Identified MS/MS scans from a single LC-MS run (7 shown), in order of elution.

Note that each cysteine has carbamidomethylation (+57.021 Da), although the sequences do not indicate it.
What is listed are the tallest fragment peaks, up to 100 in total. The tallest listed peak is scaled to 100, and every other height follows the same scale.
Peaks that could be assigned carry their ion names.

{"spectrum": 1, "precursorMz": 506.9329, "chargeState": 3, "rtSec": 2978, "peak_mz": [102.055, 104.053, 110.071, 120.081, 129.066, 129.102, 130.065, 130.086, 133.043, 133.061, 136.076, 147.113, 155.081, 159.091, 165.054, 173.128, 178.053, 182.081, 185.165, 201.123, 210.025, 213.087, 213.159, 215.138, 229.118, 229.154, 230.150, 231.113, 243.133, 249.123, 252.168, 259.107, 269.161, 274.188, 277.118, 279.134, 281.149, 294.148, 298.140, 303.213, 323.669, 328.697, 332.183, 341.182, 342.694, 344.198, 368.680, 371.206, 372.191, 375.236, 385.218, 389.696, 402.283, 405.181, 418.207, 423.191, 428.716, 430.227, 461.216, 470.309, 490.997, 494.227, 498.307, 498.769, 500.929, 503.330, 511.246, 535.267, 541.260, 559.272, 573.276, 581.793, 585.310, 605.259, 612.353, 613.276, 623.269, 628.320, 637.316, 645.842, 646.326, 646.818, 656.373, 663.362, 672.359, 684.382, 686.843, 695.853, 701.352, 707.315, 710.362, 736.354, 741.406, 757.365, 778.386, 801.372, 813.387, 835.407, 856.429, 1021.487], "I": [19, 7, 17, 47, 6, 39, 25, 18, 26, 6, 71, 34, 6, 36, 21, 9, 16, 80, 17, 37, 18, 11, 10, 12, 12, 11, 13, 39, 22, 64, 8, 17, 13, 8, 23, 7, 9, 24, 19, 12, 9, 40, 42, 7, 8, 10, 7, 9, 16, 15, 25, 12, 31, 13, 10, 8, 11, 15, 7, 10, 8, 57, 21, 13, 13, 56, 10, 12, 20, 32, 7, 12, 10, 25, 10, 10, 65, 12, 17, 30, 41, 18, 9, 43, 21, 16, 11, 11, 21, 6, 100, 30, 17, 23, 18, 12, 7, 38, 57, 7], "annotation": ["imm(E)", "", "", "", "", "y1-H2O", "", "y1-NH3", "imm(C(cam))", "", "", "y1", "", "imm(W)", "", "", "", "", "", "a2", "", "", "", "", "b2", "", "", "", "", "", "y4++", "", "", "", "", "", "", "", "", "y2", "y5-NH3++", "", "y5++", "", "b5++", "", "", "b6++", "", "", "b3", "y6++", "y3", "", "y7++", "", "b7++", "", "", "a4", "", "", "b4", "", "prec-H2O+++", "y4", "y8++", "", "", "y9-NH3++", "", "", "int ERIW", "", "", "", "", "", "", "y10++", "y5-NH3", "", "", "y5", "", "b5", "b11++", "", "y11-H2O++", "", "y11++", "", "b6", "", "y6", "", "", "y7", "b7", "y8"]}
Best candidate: VERIWGDCTVRK
ID confidence: very strong, 99%
Alternative assignments: none
Formula: C65H107N21O19S
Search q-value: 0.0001
Measured neutral mass: 1517.777 Da

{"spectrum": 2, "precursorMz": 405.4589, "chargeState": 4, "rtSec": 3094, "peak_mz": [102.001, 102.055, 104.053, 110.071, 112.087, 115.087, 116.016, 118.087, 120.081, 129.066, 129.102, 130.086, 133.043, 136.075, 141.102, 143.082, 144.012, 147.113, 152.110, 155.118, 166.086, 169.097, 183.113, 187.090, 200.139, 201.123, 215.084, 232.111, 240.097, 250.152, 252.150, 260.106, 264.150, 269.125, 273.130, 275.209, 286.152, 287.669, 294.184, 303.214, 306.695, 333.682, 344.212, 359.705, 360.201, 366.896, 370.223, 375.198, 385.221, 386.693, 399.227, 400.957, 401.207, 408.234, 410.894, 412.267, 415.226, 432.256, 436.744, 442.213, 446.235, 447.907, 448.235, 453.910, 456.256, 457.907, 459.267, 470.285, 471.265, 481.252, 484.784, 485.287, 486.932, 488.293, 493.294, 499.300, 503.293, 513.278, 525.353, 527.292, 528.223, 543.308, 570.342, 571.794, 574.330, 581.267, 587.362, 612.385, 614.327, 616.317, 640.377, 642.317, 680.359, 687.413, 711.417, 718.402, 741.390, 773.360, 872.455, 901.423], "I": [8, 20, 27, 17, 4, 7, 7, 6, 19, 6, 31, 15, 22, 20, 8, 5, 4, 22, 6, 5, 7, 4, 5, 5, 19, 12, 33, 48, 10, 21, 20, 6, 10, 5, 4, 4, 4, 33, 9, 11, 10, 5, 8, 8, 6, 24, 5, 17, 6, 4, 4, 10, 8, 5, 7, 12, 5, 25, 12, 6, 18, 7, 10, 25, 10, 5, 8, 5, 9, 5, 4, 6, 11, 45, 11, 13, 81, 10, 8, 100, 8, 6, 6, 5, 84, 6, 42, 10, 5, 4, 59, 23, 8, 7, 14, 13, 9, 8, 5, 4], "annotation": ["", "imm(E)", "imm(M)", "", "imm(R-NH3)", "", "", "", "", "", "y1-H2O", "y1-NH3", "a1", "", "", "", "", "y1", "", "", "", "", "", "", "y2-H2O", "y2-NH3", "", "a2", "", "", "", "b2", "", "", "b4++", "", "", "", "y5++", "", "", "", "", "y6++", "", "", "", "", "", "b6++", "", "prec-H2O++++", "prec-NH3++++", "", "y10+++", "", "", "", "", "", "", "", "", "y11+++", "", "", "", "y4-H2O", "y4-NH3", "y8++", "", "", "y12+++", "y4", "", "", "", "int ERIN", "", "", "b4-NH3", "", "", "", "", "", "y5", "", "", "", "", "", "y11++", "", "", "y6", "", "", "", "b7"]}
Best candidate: CVERINEMVNRAK
ID confidence: very strong, 99%
Alternative assignments: none
Formula: C65H115N23O21S2
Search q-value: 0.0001
Measured neutral mass: 1617.806 Da
Likely also present: DIRAALAAERK (3+), giving y2 303.214, b3 385.221, y3 432.256, b4 456.256, y4 503.293, b5 527.292, y5 574.330, b6 640.377, y6 687.413, b7 711.417

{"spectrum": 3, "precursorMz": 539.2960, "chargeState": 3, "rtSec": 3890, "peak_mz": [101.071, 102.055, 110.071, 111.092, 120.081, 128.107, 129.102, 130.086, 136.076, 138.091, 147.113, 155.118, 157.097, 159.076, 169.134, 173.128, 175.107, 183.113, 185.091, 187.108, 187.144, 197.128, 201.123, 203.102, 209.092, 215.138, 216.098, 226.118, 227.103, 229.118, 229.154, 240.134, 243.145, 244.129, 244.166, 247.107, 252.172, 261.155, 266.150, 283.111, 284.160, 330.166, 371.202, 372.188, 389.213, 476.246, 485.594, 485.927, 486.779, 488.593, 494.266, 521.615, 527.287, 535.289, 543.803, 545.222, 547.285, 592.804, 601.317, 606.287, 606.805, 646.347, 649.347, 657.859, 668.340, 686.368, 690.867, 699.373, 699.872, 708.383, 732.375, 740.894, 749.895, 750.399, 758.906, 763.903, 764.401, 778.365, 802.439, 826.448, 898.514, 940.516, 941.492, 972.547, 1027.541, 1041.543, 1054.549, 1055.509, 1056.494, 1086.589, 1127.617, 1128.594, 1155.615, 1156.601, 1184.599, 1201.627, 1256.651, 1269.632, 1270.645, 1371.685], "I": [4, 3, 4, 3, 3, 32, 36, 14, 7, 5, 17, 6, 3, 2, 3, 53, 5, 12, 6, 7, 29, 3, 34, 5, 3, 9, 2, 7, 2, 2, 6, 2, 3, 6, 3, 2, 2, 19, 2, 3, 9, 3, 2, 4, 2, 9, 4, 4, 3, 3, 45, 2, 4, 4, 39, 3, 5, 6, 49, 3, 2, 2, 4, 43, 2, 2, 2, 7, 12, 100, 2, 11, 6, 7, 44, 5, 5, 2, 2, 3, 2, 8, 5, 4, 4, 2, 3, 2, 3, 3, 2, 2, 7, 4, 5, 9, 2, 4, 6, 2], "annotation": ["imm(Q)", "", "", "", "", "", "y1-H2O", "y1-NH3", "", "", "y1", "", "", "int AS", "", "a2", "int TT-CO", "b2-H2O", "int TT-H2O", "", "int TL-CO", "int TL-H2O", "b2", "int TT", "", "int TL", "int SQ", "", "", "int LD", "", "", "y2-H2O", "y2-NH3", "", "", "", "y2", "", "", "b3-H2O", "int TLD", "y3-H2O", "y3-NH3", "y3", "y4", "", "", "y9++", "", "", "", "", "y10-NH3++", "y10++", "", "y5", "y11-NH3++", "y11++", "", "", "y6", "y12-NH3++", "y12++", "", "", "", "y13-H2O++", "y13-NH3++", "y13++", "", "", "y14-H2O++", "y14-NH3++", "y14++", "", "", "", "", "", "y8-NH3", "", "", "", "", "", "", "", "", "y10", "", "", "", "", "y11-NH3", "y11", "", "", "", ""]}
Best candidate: VTTLDNGLRVASQNK
ID confidence: very strong, 99%
Alternative assignments: none
Formula: C67H118N22O24
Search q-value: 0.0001
Measured neutral mass: 1614.866 Da

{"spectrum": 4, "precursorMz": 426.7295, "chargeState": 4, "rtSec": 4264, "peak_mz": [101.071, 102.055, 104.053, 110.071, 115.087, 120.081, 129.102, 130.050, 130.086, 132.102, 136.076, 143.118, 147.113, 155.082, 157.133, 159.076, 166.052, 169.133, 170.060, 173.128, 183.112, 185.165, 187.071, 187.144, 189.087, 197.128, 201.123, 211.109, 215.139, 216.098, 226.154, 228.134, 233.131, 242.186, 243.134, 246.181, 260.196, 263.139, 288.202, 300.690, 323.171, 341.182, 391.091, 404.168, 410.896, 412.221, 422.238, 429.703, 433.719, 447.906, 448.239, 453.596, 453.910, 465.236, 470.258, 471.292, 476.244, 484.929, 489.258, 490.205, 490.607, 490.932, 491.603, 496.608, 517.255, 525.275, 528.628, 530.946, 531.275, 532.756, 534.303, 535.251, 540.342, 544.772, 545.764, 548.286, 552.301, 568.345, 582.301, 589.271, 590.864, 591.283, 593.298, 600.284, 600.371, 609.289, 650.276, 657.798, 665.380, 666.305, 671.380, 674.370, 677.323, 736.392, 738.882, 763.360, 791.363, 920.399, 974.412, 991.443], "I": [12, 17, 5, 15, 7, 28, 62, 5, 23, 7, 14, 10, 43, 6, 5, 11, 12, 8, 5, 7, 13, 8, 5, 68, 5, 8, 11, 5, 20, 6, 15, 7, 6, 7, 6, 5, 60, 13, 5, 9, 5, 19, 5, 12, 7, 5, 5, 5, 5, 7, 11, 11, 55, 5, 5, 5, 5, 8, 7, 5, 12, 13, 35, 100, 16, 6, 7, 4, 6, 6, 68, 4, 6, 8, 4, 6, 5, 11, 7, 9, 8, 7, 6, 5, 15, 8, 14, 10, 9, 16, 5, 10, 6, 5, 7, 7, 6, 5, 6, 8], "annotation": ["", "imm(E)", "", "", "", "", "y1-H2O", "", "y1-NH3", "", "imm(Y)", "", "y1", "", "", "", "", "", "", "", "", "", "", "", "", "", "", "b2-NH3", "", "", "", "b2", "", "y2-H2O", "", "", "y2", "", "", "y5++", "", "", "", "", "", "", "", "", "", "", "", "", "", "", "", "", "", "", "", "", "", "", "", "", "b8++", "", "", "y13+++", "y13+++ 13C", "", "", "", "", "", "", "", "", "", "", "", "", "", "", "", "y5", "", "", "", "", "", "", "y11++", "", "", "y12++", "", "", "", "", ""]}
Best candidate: LNEYRLDEAPKDIK
ID confidence: very strong, 99%
Alternative assignments: none
Formula: C75H122N20O25
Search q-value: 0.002
Measured neutral mass: 1702.889 Da

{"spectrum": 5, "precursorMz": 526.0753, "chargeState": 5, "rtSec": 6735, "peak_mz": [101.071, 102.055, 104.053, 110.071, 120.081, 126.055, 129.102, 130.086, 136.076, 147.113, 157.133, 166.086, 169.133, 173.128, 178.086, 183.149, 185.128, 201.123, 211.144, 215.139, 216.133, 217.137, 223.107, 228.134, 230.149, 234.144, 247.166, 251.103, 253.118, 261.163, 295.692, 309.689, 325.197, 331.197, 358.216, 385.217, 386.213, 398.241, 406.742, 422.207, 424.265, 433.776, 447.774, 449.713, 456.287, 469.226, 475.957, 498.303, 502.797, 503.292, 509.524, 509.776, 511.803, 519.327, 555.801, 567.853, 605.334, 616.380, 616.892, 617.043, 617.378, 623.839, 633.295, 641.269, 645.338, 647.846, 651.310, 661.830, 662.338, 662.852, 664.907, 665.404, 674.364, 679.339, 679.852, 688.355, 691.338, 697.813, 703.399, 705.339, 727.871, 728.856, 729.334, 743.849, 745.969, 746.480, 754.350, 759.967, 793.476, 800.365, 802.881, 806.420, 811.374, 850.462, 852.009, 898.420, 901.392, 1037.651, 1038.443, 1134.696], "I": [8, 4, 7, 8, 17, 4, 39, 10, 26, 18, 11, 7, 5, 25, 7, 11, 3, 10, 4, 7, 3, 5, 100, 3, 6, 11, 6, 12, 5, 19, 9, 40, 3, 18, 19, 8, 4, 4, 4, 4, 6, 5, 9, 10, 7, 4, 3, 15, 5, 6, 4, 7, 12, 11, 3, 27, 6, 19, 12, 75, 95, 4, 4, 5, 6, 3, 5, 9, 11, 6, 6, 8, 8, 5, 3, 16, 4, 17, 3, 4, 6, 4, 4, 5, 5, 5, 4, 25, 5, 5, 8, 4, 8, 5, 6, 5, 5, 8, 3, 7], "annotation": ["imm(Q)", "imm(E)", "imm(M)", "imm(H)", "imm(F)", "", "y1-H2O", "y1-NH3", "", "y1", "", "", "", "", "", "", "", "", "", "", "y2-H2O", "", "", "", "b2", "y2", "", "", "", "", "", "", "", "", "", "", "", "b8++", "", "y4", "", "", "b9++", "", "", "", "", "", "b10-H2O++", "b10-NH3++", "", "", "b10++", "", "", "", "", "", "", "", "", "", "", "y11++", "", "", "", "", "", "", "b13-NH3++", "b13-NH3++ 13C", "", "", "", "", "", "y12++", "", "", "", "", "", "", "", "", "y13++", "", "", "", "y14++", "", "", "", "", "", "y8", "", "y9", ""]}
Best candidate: KTPKSPVGVQPILNEHTFCAGMSK
ID confidence: strong, 90%
Alternative assignments: none
Formula: C115H188N32O34S2
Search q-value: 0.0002
Measured neutral mass: 2625.340 Da

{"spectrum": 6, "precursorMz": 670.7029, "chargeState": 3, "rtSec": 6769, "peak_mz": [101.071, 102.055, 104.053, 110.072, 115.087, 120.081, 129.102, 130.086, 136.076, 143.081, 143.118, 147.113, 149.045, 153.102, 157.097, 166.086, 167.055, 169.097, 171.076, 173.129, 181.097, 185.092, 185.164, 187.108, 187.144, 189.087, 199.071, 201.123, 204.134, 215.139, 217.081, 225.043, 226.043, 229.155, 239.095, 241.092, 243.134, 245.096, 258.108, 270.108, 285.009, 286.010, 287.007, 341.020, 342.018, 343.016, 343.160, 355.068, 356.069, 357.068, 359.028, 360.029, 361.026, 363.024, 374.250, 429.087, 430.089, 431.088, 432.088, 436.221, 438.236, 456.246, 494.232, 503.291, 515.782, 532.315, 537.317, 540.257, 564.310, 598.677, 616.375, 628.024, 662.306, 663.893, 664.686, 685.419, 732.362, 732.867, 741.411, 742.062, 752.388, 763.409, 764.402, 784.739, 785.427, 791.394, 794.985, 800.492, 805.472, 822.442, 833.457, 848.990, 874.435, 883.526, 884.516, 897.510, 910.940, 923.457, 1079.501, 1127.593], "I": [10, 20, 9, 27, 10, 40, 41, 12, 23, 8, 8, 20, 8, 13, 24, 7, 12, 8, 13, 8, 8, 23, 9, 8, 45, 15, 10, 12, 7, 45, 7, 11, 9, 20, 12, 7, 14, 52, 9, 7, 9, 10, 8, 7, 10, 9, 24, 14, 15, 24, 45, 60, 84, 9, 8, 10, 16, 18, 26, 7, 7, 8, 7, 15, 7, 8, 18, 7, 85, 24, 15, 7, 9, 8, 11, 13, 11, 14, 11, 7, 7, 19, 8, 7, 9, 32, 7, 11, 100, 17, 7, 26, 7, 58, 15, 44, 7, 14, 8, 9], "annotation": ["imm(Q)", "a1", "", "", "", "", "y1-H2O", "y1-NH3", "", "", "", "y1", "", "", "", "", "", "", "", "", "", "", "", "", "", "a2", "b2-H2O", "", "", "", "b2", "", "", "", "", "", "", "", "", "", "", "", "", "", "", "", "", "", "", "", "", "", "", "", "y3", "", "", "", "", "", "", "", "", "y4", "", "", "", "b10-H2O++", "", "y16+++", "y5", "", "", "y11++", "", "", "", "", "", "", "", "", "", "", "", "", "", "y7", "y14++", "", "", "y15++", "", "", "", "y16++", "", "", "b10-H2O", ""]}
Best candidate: ESPSPSVREQLALLEARK
ID confidence: very strong, 99%
Alternative assignments: none
Formula: C86H148N26O29
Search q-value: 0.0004
Measured neutral mass: 2009.087 Da

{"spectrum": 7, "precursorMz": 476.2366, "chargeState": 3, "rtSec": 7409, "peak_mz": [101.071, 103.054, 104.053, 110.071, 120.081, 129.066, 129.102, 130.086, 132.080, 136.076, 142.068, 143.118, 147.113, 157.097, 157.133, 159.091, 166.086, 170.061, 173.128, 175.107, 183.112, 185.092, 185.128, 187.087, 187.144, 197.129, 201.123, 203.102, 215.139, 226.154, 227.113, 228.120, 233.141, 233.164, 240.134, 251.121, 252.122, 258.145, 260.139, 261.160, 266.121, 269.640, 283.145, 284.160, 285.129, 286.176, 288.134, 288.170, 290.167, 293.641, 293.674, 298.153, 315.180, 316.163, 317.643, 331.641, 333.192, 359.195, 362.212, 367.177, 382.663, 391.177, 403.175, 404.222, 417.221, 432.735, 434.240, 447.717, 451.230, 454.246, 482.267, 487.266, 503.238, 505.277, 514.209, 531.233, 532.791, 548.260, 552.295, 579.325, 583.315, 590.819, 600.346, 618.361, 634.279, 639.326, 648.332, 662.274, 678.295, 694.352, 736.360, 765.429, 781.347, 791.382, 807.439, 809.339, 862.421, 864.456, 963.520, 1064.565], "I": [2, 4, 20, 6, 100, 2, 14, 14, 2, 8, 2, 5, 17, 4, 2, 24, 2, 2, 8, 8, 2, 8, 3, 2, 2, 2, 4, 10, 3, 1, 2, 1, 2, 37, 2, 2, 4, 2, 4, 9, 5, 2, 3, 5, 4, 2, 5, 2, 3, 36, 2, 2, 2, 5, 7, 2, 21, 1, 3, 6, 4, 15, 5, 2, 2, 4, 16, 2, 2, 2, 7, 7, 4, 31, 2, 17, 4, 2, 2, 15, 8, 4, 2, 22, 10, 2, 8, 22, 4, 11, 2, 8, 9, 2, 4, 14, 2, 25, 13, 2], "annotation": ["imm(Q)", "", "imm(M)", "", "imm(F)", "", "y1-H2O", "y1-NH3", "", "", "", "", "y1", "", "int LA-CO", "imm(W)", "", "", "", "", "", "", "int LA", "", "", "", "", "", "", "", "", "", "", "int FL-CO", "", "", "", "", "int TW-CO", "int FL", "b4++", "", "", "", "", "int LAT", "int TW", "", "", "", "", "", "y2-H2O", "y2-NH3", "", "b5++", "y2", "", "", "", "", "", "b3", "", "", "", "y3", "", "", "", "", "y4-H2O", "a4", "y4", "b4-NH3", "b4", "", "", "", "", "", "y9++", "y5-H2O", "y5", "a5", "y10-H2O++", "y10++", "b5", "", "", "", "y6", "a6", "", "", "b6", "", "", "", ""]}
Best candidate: MDRQMFLATWK
ID confidence: very strong, 99%
Alternative assignments: none
Formula: C64H99N17O16S2
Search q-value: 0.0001
Measured neutral mass: 1425.688 Da

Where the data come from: Organism of origin: Homo sapiens. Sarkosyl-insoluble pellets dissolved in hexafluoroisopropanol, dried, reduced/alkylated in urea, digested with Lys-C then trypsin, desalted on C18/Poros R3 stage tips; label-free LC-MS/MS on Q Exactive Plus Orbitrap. The sample: material: brain; extract: sarkosyl-insoluble fraction; method: label-free LC-MS/MS, Q Exactive Plus. enzyme=trypsin. Fragmentation mode: HCD.